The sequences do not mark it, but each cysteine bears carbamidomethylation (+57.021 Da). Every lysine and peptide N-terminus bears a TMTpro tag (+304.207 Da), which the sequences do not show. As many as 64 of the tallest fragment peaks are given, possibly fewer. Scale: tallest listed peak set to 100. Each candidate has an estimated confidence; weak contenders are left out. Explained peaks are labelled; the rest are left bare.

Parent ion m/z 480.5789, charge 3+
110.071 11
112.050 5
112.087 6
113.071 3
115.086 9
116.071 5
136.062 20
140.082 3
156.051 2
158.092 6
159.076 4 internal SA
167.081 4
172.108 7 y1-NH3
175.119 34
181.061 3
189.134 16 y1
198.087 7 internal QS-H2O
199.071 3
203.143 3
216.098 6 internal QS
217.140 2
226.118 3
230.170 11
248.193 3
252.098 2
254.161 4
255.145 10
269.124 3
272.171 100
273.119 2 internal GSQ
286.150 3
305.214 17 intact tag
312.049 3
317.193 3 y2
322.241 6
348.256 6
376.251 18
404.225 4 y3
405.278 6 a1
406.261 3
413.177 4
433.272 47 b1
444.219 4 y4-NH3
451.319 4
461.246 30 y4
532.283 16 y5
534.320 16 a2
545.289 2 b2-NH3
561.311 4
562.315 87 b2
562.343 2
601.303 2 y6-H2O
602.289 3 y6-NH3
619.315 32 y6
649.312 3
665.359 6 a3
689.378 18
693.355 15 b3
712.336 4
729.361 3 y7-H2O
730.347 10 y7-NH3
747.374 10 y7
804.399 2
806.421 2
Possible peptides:
- QEMQSAGSQR[Methyl] [0.85]
Modified residues: methylation on R10 | Chemical formula: C51[13C]7H99N17[15N]2O21S | Calculated mass: 1438.7159 Da | Precursor error: -0.7 ppm | Cleavages seen: 9 of 9 | From protein: Heterogeneous nuclear ribonucleoprotein A3 (HNRNPA3, P51991) | Location: 205-214 | Species: Homo sapiens | Stretches of unproven order: none

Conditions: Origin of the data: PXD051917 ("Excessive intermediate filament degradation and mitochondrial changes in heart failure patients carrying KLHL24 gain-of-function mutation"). Organism: Homo sapiens. Proteins were digested with trypsin. Run on Orbitrap Exploris 480, fragmented with HCD.